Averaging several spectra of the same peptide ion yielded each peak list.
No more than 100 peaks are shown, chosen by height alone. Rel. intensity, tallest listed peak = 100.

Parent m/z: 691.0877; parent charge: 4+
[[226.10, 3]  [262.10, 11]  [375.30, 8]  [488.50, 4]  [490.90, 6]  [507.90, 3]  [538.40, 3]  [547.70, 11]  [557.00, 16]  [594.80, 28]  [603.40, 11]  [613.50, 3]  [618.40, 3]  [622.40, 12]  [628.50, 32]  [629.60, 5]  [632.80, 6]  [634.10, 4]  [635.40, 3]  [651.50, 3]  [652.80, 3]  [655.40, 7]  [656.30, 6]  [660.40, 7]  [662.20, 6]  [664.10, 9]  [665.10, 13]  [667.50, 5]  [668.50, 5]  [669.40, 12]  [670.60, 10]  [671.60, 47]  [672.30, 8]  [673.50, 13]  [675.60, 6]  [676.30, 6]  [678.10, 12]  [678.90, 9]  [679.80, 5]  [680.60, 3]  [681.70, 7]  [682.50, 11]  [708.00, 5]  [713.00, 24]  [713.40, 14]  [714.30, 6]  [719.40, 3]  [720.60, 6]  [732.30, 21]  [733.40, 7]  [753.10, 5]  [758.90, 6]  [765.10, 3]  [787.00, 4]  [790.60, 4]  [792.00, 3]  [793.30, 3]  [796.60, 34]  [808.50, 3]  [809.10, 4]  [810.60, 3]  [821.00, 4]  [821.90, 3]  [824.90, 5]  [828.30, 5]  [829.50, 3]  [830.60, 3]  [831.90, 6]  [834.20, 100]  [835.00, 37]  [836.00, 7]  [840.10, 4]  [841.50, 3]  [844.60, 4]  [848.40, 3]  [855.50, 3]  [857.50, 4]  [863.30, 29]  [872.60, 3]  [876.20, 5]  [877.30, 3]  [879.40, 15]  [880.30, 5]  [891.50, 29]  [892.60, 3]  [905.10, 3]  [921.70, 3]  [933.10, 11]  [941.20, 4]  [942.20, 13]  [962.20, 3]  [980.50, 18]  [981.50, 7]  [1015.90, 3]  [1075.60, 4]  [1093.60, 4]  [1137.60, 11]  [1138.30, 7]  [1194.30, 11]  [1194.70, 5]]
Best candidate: HLAEFTHVEAEC(cam)PFLTFEDLLSR (confident)
Mods: carbamidomethylation on C12 | Explained intensity: 49%
Marked peaks:
* 262.10 = y(2)
* 375.30 = y(3)
* 603.40 = y(5)
* 732.30 = y(6)
* 879.40 = y(7)
* 980.50 = y(8)
* 1093.60 = y(9)
* 669.40 = y(11)(2+)
* 713.00 = b(12)(2+)
* 557.00 = b(14)(3+)
* 891.50 = b(15)(2+)
* 594.80 = b(15)(3+)
* 942.20 = b(16)(2+)
* 628.50 = b(16)(3+)
* 1137.60 = b(19)(2+)
* 1194.30 = b(20)(2+)
* 796.60 = b(20)(3+)
* 834.20 = b(21)(3+)
* 863.30 = b(22)(3+)
* 933.10 = b(16)-18(2+)
* 733.40 = y(6) 13C
* 880.30 = y(7) 13C
* 981.50 = y(8) 13C

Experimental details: The specimen is from Rattus norvegicus. Method used for fragmentation: CID. Fragment masses are of low resolution, good to about 0.5 m/z.